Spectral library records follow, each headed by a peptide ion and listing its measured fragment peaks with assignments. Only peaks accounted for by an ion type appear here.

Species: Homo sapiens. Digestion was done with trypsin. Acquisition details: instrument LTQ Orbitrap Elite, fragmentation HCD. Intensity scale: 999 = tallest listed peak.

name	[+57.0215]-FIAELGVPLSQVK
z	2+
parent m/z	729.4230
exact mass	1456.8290
#m/z интенсивность отнесение
120.081 49 imm F
129.102 72 y1-H2O
130.086 22 y1-NH3
147.112 39 y1
157.133 15 internal-IA-CO
169.133 17 internal-VP-CO
173.128 45 internal-LS-CO
177.102 746 a1
183.149 54 internal-PL-CO
185.128 26 internal-IA
197.128 41 internal-VP
201.087 29 internal-AE
201.123 34 internal-LS
211.144 43 internal-PL
216.097 36 internal-SQ
228.134 16 internal-QV
246.184 26 y2
280.165 17 internal-PLS-H2O
290.186 999 a2
298.175 41 internal-PLS
314.171 38 internal-IAE
315.165 29 internal-SQV
318.181 231 b2
356.228 19 y3-H2O
357.213 24 y3-NH3
371.193 31 internal-AELG
374.240 33 y3
389.217 218 b3
426.234 120 internal-PLSQ
443.262 20 y4-H2O
461.272 141 y4
490.264 18 a4
518.260 106 b4
525.302 111 internal-PLSQV
631.346 15 b5
653.400 31 y6-H2O
671.408 648 y6
688.368 17 b6
770.479 78 y7
827.497 205 y8
940.584 83 y9
1051.609 15 y10-H2O
1069.626 61 y10
1140.661 212 y11
1253.736 18 y12
Estimated probability: 90%

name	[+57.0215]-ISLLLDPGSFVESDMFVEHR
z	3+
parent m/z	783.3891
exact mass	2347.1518
#m/z интенсивность отнесение
120.081 203 imm F
143.118 999 a1
155.081 83 internal-PG
171.113 31 b1
173.128 72 internal-SL-CO
175.118 187 y1
185.092 31 internal-DP-CO
199.180 179 internal-LL-CO
201.123 160 internal-SL
207.112 39 internal-SF-CO
213.088 37 internal-DP
224.102 69 internal-PGS-H2O
227.175 156 internal-LL
229.117 53 internal-LD
230.149 135 a2
235.107 41 internal-SF
240.134 653 b2-H2O
242.113 158 internal-PGS
258.144 220 b2
270.110 41 internal-DPG
295.151 31 y2-NH3
296.196 81 internal-SLL-H2O
312.177 290 y2
314.207 176 internal-SLL
342.202 102 internal-LLD
353.217 590 b3-H2O
357.139 42 internal-DPGS
371.229 150 b3
389.182 141 internal-PGSF
441.215 148 y3
455.285 52 internal-LLLD
484.315 157 b4
488.250 87 internal-PGSFV
540.289 116 y4
617.290 76 internal-PGSFVE
687.357 135 y5
712.426 109 b6
770.349 29 y13++
809.867 45 y14-H2O++
810.368 69 y14-NH3++
818.396 301 y6
818.873 358 y14++
819.378 460 y14++ 13C
933.418 137 y7
1020.452 330 y8
1131.479 52 y9-H2O
1132.475 59 y9-NH3
1149.497 497 y9
1248.565 262 y10
1395.632 114 y11
1482.675 61 y12
1539.686 60 y13
1636.742 171 y14
Estimated probability: 90%